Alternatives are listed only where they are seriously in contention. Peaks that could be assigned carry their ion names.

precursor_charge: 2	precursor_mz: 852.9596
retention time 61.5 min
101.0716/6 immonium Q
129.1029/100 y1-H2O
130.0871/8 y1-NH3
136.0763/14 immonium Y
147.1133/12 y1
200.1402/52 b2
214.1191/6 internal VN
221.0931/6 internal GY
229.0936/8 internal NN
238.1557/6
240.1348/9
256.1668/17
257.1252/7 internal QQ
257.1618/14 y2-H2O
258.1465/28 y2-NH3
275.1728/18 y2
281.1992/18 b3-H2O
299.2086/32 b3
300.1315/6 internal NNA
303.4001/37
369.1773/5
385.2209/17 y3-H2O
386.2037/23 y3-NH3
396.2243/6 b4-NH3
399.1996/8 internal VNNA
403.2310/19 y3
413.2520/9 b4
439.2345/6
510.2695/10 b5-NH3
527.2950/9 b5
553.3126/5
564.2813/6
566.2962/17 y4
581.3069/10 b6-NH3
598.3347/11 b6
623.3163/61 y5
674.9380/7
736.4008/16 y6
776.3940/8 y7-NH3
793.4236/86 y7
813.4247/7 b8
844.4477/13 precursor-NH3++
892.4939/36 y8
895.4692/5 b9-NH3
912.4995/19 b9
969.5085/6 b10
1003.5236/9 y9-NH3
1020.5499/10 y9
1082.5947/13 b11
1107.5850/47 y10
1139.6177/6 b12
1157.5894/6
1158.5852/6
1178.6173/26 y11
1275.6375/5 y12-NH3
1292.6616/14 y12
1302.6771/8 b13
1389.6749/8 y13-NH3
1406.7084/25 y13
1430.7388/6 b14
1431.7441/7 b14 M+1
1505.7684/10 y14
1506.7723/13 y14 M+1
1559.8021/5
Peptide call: AKVNNASQVGLGYQQK (99%)
Elemental formula: C73H121N23O24
Calculated monoisotopic mass: 1703.8955 Da
Bond coverage: 14 of 15
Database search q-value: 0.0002
Protein: Voltage-dependent anion-selective channel (porin, Q94920)
Residues: 234-249

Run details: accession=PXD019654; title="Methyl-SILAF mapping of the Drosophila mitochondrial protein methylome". The sample material stems from Drosophila melanogaster. Cleavage enzyme: trypsin. Method used for fragmentation: HCD.